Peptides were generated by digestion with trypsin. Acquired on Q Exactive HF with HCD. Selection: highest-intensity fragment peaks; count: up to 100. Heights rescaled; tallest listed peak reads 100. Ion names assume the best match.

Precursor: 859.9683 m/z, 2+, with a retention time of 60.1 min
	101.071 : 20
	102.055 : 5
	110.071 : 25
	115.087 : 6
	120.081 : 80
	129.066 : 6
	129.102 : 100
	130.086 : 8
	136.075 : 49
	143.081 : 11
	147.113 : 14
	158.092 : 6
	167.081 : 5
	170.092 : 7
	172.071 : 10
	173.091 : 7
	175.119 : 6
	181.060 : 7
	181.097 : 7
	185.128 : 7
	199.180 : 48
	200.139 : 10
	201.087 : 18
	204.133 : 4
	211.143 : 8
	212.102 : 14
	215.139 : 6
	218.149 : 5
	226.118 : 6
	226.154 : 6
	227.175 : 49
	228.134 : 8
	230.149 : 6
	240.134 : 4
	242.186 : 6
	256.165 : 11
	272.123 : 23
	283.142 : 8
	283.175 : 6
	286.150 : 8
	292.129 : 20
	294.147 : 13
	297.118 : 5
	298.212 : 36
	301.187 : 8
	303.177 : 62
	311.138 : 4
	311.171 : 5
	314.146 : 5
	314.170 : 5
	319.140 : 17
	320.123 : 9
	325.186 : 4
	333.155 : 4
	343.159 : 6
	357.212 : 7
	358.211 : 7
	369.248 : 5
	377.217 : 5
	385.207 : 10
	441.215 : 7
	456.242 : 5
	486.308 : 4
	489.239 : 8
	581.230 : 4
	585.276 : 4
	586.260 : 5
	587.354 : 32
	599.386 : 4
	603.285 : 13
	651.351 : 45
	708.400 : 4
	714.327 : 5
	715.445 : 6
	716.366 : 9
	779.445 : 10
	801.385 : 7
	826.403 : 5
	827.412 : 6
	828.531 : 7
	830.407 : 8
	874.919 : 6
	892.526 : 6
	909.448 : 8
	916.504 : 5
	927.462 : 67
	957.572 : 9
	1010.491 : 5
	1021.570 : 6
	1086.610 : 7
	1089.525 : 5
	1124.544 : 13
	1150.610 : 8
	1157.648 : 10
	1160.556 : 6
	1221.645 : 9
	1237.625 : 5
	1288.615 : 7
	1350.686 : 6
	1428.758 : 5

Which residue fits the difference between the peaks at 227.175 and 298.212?
With a residue mass of 71.037, alanine (A) matches the gap of 71.037.

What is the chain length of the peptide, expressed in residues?
15 amino acid residues.

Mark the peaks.
147.113  y1 +K
294.147  y2 +M[Oxidation]
441.215  y3 +F
651.351  y5 +PL
779.445  y6 +K
892.526  y7 +L
1021.570  y8 +E
1150.610  y9 +E
1221.645  y10 +A
1350.686  y11 +E
227.175  b2 +LL
298.212  b3 +A
369.248  b4 +A
827.412  b8
129.102  y1-H2O
130.086  y1-NH3
230.149  y2-CH4SO
377.217  y3-CH4SO
587.354  y5-CH4SO
715.445  y6-CH4SO
828.531  y7-CH4SO
957.572  y8-CH4SO
1086.610  y9-CH4SO
1157.648  y10-CH4SO
1428.758  y13-CH4SO
199.180  a2
256.165  LAA internal
272.123  AAE internal
343.159  AAEA internal
358.211  PLF internal
385.207  LAAE internal
486.308  KPLF internal
102.055  imm. E
120.081  imm. F

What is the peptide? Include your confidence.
{"LLAAEAEELKPLFM[Oxidation]K": "99%"}

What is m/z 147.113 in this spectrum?
Peak m/z 147.113 -> y1: the last residue (K), charge 1+.

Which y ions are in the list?
y1, y2, y3, y5, y6, y7, y8, y9, y10 and y11.